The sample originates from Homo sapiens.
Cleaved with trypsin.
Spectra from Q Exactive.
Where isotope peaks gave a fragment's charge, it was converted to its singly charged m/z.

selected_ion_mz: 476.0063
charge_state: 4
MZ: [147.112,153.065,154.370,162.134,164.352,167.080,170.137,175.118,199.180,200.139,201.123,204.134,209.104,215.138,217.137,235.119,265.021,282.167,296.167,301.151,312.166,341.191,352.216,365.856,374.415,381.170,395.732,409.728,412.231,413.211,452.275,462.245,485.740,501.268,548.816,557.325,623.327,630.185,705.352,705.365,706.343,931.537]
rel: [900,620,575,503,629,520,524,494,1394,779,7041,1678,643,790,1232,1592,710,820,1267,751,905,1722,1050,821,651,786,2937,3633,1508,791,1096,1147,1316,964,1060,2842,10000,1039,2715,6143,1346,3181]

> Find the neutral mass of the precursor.
It is 1899.996 Da, since (m/z − 1.00728) × 4 gives that value.

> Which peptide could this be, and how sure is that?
{"DLKPHNILISM(ox)PNAHGK": "very high"}

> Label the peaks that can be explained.
147.11 y1, 201.12 a2, 204.13 y2, 209.10 AH internal, 235.12 PH internal, 296.17 b5++, 312.17 y6++, 341.19 y3, 409.73 b7++, 412.23 y4, 462.25 PHNI internal, 485.74 y9++, 557.33 b10-H2O++, 623.33 y6, 705.37 b6, 931.54 b8

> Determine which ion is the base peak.
The peak at m/z 623.327 is assigned to y6, which represents the last 6 residues (PNAHGK), charge 1+.

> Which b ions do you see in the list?
b5, b6, b7 and b8.

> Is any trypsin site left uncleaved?
Zero missed sites.

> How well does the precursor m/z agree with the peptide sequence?
Using the theoretical m/z of 476.0070, one obtains an error of -1.5 ppm.